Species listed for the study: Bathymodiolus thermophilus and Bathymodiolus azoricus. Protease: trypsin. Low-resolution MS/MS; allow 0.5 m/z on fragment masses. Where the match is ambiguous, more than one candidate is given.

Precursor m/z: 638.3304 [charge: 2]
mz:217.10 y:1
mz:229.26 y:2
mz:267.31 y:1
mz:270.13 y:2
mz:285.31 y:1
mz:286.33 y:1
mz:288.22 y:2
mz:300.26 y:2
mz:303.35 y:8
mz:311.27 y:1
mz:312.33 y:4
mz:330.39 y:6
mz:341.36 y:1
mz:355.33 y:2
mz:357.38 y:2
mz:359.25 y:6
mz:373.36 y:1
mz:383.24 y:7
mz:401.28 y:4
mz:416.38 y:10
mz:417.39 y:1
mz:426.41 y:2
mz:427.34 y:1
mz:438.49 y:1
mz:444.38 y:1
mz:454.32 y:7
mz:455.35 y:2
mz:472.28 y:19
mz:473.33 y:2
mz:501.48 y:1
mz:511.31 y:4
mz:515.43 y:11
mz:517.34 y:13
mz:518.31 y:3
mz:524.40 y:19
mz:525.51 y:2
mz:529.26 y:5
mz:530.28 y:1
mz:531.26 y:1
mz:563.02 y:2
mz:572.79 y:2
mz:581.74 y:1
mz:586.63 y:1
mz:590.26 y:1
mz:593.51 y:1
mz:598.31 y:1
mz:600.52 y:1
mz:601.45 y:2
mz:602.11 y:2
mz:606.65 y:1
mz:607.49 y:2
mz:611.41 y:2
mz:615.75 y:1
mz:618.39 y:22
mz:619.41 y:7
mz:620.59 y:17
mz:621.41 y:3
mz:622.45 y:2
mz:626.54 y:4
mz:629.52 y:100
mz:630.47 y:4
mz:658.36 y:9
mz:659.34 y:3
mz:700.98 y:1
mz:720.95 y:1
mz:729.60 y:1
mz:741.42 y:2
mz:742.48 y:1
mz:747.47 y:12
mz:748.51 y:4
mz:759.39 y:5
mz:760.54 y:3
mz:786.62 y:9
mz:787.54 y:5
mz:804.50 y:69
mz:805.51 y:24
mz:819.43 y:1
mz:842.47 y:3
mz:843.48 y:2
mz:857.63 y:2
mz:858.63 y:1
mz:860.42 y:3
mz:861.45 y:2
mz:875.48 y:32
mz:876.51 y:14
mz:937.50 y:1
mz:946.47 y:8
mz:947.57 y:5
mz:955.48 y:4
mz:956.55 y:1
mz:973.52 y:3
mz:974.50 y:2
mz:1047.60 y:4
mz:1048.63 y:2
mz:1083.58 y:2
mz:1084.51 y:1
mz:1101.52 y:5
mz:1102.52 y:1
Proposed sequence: LDTAAGETTIQR
Match confidence: firm, 99%
Mods: none | Formula: C52H90N16O21 | Monoisotopic mass: 1274.6466 Da | Precursor error: -0.3 ppm | Matched intensity: 81% | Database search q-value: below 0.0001
Peak assignments: 303.35 -> y2 +QR | 416.38 -> y3 +I | 517.34 -> y4 +T | 618.39 -> y5 +T | 747.47 -> y6 +E | 804.50 -> y7 +G | 875.48 -> y8 +A | 946.47 -> y9 +A | 1047.60 -> y10 +T | 524.40 -> y10++ | 229.26 -> b2 +LD | 401.28 -> b4 +TA | 472.28 -> b5 +A | 529.26 -> b6 +G | 658.36 -> b7 +E | 759.39 -> b8 +T | 860.42 -> b9 +T | 973.52 -> b10 +I | 1101.52 -> b11 +Q | 601.45 -> y5-NH3 | 515.43 -> y10-H2O++ | 312.33 -> b3-H2O | 383.24 -> b4-H2O | 454.32 -> b5-H2O | 511.31 -> b6-H2O | 741.42 -> b8-H2O | 842.47 -> b9-H2O | 955.48 -> b10-H2O | 1083.58 -> b11-H2O | 629.52 -> precursor-H2O++ | 417.39 -> y3 isotope | 455.35 -> b5-H2O isotope | 473.33 -> b5 isotope | 518.31 -> y4 isotope | 530.28 -> b6 isotope | 619.41 -> y5 isotope | 659.34 -> b7 isotope | 742.48 -> b8-H2O isotope | 748.51 -> y6 isotope | 760.54 -> b8 isotope | 805.51 -> y7 isotope | 861.45 -> b9 isotope | 876.51 -> y8 isotope | 947.57 -> y9 isotope | 956.55 -> b10-H2O isotope | 974.50 -> b10 isotope | 1048.63 -> y10 isotope | 1102.52 -> b11 isotope